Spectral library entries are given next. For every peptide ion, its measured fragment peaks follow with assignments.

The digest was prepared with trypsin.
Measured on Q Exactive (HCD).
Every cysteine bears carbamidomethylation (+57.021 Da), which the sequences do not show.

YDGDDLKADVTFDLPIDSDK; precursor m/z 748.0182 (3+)
120.081 35 imm. F
129.103 21 y1-H2O
130.087 8 y1-NH3
136.076 80 imm. Y
143.118 15
147.113 12 y1
169.134 12
171.113 15
183.150 14 internal-LP-CO
187.108 11
197.129 7
199.108 8
201.124 10 internal-VT
207.113 5
211.144 8 internal-LP
221.129 11 internal-TF-CO
226.118 4
227.102 6
229.118 4 internal-DL
233.093 17
237.124 10
249.123 6 internal-TF
251.103 18 a2
257.125 4
262.140 4 y2
263.103 8 internal-FD
268.166 5
279.098 18 b2
286.141 13 internal-ADV
288.083 7 internal-DGD
326.171 17 internal-DLP
334.139 4
337.672 8 y6++
349.173 20 y3
364.151 12 internal-TFD
373.173 4
387.189 4 internal-ADVT
396.223 5
401.166 4 internal-GDDL
403.108 4 internal-DGDD
413.205 5 internal-PIDS
414.237 4 internal-KADV
464.199 24 y4
528.231 12 internal-PIDSD
546.248 6
577.285 8 y5
656.326 7 y6-H2O
674.336 100 y6
679.258 5 b6
787.418 13 y7
790.444 5
902.447 15 y8
993.419 7 b9
1032.574 10
1033.585 10
1049.517 9 y9
1072.614 5
1092.494 8 b10
1150.570 6 y10
1175.522 4 b11-H2O
1177.539 6
1230.679 7
1231.672 10
1456.621 5
Confidence: near certain, 99%

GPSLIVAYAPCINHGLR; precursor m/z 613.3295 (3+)
120.081 70
127.087 14 a2
129.102 31
130.086 12
136.076 100 imm. Y
141.102 11
143.118 7
147.113 15
155.082 15 b2
159.092 10
169.098 8
171.114 9
175.119 11 y1
183.077 8
185.092 8
185.165 13
186.124 20
187.072 8
187.108 32
199.181 7
200.140 6
201.124 11
207.113 17
209.089 11
212.103 7
213.160 9
214.119 8 a3
221.092 14
224.103 19 b3-H2O
226.119 12
230.077 7
233.165 7
235.108 12
235.145 9
242.114 20 b3
244.130 7
244.165 19
249.160 7
258.091 7
262.140 11
263.140 7
309.193 7
317.218 7
327.204 11
334.177 12 internal-VAY
337.187 18 b4-H2O
376.185 6
440.288 7
450.202 7
454.276 6
482.284 7 y4
483.751 28 y8++
504.269 9
581.284 9
596.327 11 y5
633.313 8
688.365 7
709.421 14
824.457 7
860.439 9
869.440 6 y7
966.495 64 y8
1017.469 13
1037.524 7 y9
Confidence: near certain, 99%

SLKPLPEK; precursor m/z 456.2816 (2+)
120.081 6
129.102 100 y1-H2O
130.087 26 y1-NH3
133.043 9
136.076 4
141.102 9
147.113 28 y1
158.092 5
161.038 5
169.097 6
173.129 33 a2
175.119 20
183.150 6
187.090 8
189.088 4
199.108 5
199.181 4
201.124 4 b2
211.145 6
214.101 4
215.086 12
218.150 6
226.119 3
227.102 14
232.112 67
232.135 3
234.108 3
240.134 4
252.109 4
258.145 8 y2-H2O
260.106 17
276.157 4 y2
287.152 9
295.151 3
304.176 4
312.178 5
321.229 4
339.240 4 internal-LKP
350.053 26
355.197 6 y3-H2O
369.260 4
373.209 54 y3
399.029 6
409.193 4
426.222 16
426.273 3 b4
440.336 3
443.262 3
468.331 15
486.294 6 y4
539.299 16
564.292 3
583.344 24 y5
607.336 8
635.346 7
652.390 42
665.452 4
693.440 7 y6-H2O
695.350 4
711.438 10 y6
736.377 4
736.491 3
751.459 4
764.373 5
Confidence: near certain, 99%